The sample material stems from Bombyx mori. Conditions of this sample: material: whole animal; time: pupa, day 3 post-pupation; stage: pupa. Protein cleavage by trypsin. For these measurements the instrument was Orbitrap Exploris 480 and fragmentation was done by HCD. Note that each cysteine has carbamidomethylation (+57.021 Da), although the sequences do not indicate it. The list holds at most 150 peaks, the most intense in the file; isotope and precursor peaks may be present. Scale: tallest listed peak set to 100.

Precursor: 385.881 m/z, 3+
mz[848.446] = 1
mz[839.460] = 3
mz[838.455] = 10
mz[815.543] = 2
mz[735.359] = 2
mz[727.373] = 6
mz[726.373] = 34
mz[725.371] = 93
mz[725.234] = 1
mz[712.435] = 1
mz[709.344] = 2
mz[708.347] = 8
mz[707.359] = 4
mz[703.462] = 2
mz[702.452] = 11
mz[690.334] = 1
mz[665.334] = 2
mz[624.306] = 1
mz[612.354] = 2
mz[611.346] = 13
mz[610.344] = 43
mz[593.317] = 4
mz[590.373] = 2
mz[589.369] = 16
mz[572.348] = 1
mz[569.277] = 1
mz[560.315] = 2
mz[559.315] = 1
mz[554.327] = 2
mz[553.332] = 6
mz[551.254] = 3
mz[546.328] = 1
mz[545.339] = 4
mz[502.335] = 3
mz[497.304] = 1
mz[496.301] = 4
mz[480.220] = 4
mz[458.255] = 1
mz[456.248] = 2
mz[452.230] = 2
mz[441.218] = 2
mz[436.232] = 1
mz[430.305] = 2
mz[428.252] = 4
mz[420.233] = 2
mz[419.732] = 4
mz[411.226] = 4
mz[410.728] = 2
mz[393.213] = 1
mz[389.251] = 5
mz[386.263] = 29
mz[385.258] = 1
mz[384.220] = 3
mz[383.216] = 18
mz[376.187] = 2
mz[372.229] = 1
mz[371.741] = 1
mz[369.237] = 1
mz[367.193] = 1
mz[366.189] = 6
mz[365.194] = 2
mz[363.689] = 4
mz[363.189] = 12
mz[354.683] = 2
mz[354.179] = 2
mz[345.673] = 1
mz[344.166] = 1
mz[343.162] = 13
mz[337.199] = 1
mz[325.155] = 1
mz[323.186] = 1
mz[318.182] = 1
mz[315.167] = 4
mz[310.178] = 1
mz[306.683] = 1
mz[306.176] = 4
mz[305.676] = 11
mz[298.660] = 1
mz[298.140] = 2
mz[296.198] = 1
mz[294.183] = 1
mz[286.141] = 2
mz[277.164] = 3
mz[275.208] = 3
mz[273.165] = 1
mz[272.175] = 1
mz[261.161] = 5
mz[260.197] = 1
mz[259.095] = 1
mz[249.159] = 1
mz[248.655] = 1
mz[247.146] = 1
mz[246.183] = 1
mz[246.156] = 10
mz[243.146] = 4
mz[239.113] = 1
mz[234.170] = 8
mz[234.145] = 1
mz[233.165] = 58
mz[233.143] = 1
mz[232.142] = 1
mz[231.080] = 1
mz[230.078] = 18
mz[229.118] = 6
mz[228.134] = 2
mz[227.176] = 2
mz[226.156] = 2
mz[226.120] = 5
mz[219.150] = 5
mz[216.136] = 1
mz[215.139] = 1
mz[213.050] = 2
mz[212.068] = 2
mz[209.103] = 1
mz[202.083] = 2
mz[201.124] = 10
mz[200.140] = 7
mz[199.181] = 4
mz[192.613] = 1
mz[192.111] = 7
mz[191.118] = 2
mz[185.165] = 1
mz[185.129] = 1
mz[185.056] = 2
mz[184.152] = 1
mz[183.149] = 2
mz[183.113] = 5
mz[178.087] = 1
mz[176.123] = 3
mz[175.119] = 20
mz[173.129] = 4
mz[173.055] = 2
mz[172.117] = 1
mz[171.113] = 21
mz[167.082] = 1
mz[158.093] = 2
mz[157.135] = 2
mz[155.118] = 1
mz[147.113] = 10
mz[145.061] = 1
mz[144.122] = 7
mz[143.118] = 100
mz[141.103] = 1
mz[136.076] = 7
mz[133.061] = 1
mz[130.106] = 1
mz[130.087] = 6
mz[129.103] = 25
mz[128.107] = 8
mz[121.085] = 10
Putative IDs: {"AVFIDGGIHAR": 0.99}
Molecular formula: C52H82N16O14 | Backbone bonds with an ion: 9 of 10 | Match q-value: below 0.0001 | From protein: Molting fluid carboxypeptidase A (MF-CPA, Q60F93) | Precursor neutral mass: 1154.621 Da | Order not shown by the fragments: A1-V2
Peak labels: 143.118 a2, 144.122 a2 iso1, 145.061 int. DG-CO, 158.093 y1-NH3, 171.113 b2, 172.117 b2 iso1, 173.055 int. DG, 175.119 y1, 176.123 y1 iso1, 192.111 y3++, 192.613 y3++ iso1, 209.103 int. HA, 219.150 int. VF-CO, 228.134 int. GGI, 230.078 int. DGG, 231.080 int. DGG iso1, 233.165 int. FI-CO, 234.170 int. FI-CO iso1, 246.156 y2, 247.146 int. VF, 248.655 y4++, 261.161 int. FI, 277.164 y5++, 286.141 int. IDG, 305.676 y6++, 306.176 y6++ iso1, 318.182 b3, 363.189 y7++, 363.689 y7++ iso1, 365.194 int. GGIH, 366.189 y3-NH3, 367.193 y3-NH3 iso1, 376.187 int. FID, 383.216 y3, 384.220 y3 iso1, 410.728 y8-H2O++, 419.732 y8++, 420.233 y8++ iso1, 496.301 y4, 497.304 y4 iso1, 593.317 y6-NH3, 610.344 y6, 611.346 y6 iso1, 612.354 y6 iso2, 707.359 y7-H2O, 708.347 y7-NH3, 709.344 y7-NH3 iso1, 725.371 y7, 726.373 y7 iso1, 727.373 y7 iso2, 838.455 y8, 839.460 y8 iso1
Probably mixed in: LDNIISLNKK, 3+, precursor 386.57. Ions: 147.113 y1, 229.118 b2, 275.208 y2, 343.162 b3, 389.251 y3, 456.248 b4, 502.335 y4, 589.369 y5, 702.452 y6, 815.543 y7